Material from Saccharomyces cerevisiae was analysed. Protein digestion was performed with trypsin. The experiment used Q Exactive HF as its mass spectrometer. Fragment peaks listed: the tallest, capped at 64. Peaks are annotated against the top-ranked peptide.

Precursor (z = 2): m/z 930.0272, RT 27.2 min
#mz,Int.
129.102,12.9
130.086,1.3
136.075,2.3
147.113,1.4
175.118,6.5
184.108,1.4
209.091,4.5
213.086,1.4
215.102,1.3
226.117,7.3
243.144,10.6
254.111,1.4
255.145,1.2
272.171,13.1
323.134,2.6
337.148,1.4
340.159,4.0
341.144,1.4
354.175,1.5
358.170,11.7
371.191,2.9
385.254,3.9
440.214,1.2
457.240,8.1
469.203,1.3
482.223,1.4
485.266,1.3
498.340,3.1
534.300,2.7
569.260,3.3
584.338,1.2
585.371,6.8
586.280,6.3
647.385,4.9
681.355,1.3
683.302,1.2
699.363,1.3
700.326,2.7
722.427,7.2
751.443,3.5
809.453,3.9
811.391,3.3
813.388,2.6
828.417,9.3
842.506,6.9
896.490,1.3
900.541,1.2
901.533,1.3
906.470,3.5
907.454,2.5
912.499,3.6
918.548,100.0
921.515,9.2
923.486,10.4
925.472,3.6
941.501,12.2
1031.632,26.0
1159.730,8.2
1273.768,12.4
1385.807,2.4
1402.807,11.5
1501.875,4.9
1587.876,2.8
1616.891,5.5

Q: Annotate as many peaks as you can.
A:
| m/z | ion |
|---|---|
| 175.118 | y1 +R |
| 272.171 | y2 +P |
| 385.254 | y3 +I |
| 498.340 | y4 +I |
| 585.371 | y5 +S |
| 722.427 | y6 +H |
| 918.548 | y8 +PV |
| 1031.632 | y9 +I |
| 1159.730 | y10 +K |
| 1273.768 | y11 +N |
| 1402.807 | y12 +E |
| 1501.875 | y13 +V |
| 751.443 | y13^2 |
| 1616.891 | y14 +D |
| 243.144 | b2 +NK |
| 358.170 | b3 +D |
| 457.240 | b4 +V |
| 586.280 | b5 +E |
| 700.326 | b6 +N |
| 828.417 | b7 +K |
| 941.501 | b8 +I |
| 681.355 | b12^2 |
| 1587.876 | b14 +II |
| 255.145 | y2-NH3 |
| 900.541 | y8-H2O |
| 226.117 | b2-NH3 |
| 340.159 | b3-H2O |
| 341.144 | b3-NH3 |
| 440.214 | b4-NH3 |
| 569.260 | b5-NH3 |
| 683.302 | b6-NH3 |
| 811.391 | b7-NH3 |
| 923.486 | b8-H2O |
| 921.515 | prec-NH3^2 |
| 215.102 | DV internal |
| 485.266 | ENKI internal |
| 534.300 | PVHSI internal |
| 647.385 | PVHSII internal |

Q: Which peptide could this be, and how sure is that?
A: NKDVENKIPVHSIIPR (prob. 99%)

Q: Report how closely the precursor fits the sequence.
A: Theoretical m/z 930.0285; mass error -1.4 ppm.

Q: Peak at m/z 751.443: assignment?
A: The ion at m/z 751.443 is y13^2, corresponding to the last 13 residues (VENKIPVHSIIPR), charge 2+.

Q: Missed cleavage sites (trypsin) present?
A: missed=2; after K2 and K7.